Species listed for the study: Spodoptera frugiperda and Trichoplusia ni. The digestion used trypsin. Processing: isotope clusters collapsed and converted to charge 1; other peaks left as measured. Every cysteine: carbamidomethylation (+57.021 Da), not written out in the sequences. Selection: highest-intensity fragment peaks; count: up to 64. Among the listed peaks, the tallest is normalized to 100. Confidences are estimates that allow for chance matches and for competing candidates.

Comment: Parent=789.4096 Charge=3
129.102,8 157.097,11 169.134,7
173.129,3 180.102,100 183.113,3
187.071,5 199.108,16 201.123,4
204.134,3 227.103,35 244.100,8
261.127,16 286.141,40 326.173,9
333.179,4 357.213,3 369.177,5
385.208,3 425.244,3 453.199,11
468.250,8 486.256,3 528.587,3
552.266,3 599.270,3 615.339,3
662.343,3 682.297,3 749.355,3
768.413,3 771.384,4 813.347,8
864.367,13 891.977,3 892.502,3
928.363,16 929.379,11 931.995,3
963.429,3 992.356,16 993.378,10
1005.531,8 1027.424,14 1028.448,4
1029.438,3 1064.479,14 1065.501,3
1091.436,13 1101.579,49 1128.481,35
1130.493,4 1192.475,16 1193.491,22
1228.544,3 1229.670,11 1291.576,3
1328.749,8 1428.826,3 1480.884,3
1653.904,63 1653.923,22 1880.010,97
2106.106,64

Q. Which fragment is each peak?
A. 1880.01 (y17); 2106.11 (y19); 1653.90 (y15); 1101.58 (y10); 261.13 (b2); 453.20 (int. PEPE); 1229.67 (y11); 326.17 (int. PEV); 129.10 (y1-H2O); 1328.75 (y12); 333.18 (y3); 357.21 (int. KVE); 204.13 (y2); 662.34 (y6); 552.27 (int. PEPEV); 932.00 (y17-NH3²⁺); 615.34 (y11²⁺); 891.98 (y16²⁺)

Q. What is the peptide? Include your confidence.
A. LM(ox)PEPEPEVVKPDKVESIEGK
Probability: 99%
Other contenders: nothing close